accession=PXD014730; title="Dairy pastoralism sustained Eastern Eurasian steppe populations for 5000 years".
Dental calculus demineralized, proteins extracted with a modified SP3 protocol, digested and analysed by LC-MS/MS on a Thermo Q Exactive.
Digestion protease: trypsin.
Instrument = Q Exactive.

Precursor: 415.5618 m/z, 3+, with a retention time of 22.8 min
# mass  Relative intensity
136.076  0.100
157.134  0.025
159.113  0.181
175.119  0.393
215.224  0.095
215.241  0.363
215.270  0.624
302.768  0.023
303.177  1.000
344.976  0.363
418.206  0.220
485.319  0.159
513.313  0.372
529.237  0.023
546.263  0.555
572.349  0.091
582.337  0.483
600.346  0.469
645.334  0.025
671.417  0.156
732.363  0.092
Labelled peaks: 175.119 y1, 303.177 y2, 418.206 y3, 546.263 y4, 645.334 y5, 732.363 y6, 513.313 b5, 600.346 b6, 529.237 y4-NH3, 582.337 b6-H2O, 485.319 a5, 572.349 a6
Proposed sequence: RVTGVSVQDQR
How sure: 99%
Also possible: none
Mods: none
Chemical formula: C50H89N19O18
Calculated mass: 1243.6633 Da
Cleavages seen: 6 of 10
Observed mass: 1243.664 Da